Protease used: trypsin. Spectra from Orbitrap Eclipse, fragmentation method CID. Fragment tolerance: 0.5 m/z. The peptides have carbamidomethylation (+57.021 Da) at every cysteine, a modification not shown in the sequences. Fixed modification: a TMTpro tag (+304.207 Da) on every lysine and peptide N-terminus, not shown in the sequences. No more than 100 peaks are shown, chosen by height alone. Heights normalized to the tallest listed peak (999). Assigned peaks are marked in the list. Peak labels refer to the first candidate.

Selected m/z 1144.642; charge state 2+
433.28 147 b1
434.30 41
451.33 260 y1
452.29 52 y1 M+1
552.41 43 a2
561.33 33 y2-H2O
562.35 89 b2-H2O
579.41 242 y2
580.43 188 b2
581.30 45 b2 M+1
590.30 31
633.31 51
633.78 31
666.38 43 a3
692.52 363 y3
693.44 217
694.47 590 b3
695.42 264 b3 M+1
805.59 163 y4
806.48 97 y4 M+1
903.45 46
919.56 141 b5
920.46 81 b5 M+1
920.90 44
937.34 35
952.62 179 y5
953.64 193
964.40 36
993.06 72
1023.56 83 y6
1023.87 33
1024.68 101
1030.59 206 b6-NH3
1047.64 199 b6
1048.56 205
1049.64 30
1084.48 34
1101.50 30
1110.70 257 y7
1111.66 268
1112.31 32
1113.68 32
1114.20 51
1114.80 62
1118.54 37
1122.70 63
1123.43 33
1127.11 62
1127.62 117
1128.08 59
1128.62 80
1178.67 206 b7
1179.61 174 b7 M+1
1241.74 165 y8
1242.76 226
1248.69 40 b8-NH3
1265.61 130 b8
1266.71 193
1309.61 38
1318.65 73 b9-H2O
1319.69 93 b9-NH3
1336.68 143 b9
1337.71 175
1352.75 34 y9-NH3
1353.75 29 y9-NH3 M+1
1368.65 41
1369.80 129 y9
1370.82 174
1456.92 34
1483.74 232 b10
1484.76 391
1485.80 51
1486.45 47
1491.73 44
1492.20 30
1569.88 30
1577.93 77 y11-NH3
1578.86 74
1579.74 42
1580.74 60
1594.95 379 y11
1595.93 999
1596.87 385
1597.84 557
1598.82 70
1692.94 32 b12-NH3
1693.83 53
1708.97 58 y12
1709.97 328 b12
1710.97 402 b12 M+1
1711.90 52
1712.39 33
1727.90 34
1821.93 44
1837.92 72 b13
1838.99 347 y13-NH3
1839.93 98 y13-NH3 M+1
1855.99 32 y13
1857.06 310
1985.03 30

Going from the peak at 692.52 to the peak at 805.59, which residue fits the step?
Difference 113.07, in line with leucine or isoleucine (L/I) (residue mass 113.08).

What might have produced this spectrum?
QFNPQQMSAFILQK 0.99